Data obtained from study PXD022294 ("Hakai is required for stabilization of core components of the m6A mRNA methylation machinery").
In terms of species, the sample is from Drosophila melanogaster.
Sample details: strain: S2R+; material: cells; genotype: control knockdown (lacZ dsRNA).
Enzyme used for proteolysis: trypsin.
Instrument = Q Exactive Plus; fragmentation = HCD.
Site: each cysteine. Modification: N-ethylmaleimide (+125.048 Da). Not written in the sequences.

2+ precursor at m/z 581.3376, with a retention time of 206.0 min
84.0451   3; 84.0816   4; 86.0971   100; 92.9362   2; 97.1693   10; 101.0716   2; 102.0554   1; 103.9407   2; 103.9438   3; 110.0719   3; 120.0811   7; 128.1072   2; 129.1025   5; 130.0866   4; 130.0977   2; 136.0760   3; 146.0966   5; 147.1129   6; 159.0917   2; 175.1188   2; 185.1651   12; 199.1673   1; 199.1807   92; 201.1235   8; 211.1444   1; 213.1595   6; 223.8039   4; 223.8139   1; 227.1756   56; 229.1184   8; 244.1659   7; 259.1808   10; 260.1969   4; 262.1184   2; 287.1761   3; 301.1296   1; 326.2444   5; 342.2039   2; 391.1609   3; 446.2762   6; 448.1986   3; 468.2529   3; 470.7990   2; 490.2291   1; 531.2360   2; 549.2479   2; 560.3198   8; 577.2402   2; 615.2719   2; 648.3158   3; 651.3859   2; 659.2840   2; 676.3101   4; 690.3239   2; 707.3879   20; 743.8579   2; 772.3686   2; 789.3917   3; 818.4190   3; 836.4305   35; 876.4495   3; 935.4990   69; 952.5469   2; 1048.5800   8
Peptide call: LLVEFNWLK
Probability: 99%
Molecular formula: C58H88N12O13
Protein match: protein O-GlcNAcase (Oga, Q9VDC9)
Residues: 634-642
Neutral mass: 1160.661 Da
Order taken from the database: none
Peak labels:
147.1129 y1
260.1969 y2
446.2762 y3
560.3198 y4
707.3879 y5
836.4305 y6
935.4990 y7
468.2529 y7²⁺
1048.5800 y8
227.1756 b2
326.2444 b3
129.1025 y1-H2O
130.0866 y1-NH3
818.4190 y6-H2O
199.1807 a2
185.1651 int(LV-CO)
201.1235 int(VE-CO)
213.1595 int(LV)
229.1184 int(VE)
262.1184 int(FN)
301.1296 int(NW)
342.2039 int(LVE)
391.1609 int(EFN)
448.1986 int(FNW)
490.2291 int(VEFN)
577.2402 int(EFNW)
84.0451 Imm-E-H2O
84.0816 Imm-K-NH3
86.0971 Imm-L/I
102.0554 Imm-E
120.0811 Imm-F
159.0917 Imm-W